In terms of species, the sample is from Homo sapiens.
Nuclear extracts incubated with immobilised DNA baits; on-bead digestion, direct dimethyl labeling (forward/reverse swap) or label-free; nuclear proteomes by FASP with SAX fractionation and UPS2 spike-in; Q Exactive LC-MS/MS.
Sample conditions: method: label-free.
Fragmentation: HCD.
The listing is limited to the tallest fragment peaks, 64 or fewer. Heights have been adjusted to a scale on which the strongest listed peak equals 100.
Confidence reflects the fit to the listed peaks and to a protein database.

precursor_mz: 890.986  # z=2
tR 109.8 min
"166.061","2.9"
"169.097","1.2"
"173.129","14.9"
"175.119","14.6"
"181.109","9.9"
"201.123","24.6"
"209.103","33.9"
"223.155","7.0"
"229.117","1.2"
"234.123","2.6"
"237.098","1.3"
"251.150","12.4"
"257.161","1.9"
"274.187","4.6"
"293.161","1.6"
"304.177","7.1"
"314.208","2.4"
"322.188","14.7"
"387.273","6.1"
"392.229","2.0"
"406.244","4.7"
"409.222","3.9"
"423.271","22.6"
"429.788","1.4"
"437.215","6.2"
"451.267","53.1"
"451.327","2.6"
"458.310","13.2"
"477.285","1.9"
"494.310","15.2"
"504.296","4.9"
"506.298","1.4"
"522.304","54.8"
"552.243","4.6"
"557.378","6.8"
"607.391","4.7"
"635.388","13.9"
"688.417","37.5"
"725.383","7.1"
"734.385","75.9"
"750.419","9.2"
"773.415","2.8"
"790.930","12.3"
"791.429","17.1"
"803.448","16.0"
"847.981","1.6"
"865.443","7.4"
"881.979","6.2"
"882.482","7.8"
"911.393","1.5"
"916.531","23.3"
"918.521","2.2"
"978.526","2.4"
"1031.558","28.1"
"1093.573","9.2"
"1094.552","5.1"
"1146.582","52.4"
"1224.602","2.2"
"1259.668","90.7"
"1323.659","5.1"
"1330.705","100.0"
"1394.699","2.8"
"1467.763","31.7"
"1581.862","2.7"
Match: SLIHALDDLDMVAIVR
Confidence: 99%
Mods: none
Calculated monoisotopic mass: 1779.9553 Da
Intensity explained: 93%
Cleavages seen: 14 of 15
Protein: X-ray repair cross-complementing protein 5 (XRCC5, P13010)
Species: Homo sapiens
Observed mass: 1779.957 Da
Fragment matches:
"166.061","2.9" <?>
"169.097","1.2" <?>
"173.129","14.9" <a2>
"175.119","14.6" <y1>
"181.109","9.9" <internal HA-CO>
"201.123","24.6" <b2>
"209.103","33.9" <internal HA>
"223.155","7.0" <internal IH-CO>
"229.117","1.2" <internal LD>
"234.123","2.6" <?>
"237.098","1.3" <?>
"251.150","12.4" <internal IH>
"257.161","1.9" <y2-NH3>
"274.187","4.6" <y2>
"293.161","1.6" <?>
"304.177","7.1" <?>
"314.208","2.4" <b3>
"322.188","14.7" <internal IHA>
"387.273","6.1" <y3>
"392.229","2.0" <?>
"406.244","4.7" <?>
"409.222","3.9" <?>
"423.271","22.6" <a4>
"429.788","1.4" <?>
"437.215","6.2" <internal HALD>
"451.267","53.1" <b4>
"451.327","2.6" <?>
"458.310","13.2" <y4>
"477.285","1.9" <?>
"494.310","15.2" <a5>
"504.296","4.9" <b5-H2O>
"506.298","1.4" <?>
"522.304","54.8" <b5>
"552.243","4.6" <?>
"557.378","6.8" <y5>
"607.391","4.7" <a6>
"635.388","13.9" <b6>
"688.417","37.5" <y6>
"725.383","7.1" <y13-H2O 2+>
"734.385","75.9" <y13 2+>
"750.419","9.2" <b7>
"773.415","2.8" <?>
"790.930","12.3" <y14 2+>
"791.429","17.1" <y14 2+ isotope>
"803.448","16.0" <y7>
"847.981","1.6" <?>
"865.443","7.4" <b8>
"881.979","6.2" <prec-H2O 2+>
"882.482","7.8" <prec-H2O 2+ isotope>
"911.393","1.5" <?>
"916.531","23.3" <y8>
"918.521","2.2" <?>
"978.526","2.4" <b9>
"1031.558","28.1" <y9>
"1093.573","9.2" <?>
"1094.552","5.1" <?>
"1146.582","52.4" <y10>
"1224.602","2.2" <b11>
"1259.668","90.7" <y11>
"1323.659","5.1" <b12>
"1330.705","100.0" <y12>
"1394.699","2.8" <b13>
"1467.763","31.7" <y13>
"1581.862","2.7" <?>